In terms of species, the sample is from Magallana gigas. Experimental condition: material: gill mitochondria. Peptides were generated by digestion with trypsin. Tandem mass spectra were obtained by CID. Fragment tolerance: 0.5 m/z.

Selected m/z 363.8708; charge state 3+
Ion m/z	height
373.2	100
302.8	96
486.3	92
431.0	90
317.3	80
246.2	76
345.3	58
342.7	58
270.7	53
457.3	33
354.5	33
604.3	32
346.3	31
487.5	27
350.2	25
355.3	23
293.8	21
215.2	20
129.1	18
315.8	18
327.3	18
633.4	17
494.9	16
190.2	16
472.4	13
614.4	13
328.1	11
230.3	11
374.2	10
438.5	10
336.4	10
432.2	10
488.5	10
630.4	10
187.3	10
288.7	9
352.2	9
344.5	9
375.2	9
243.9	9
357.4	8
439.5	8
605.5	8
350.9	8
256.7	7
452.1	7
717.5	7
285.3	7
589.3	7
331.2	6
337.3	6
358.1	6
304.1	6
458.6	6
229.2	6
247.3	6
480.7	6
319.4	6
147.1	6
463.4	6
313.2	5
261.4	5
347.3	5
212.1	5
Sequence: TKGGIM(ox)LPEK
ID confidence: 99%
Theoretical neutral mass: 1088.5900 Da
Precursor mass error: +0.5 ppm
Backbone bonds with an ion: 6 of 9
Neutral mass: 1088.591 Da
Identified fragments:
373.2,y3
302.8,b6++
486.3,y4
431.0,y8++
317.3,y5++
457.3,b5
604.3,b6
487.5,y4 13C
293.8,b6-H2O++
129.1,y1-H2O
633.4,y5
494.9,y9++
472.4,b9++
230.3,b2
374.2,y3 13C
187.3,y3++
243.9,y4++
605.5,b6 13C
717.5,b7
229.2,b5++
147.1,y1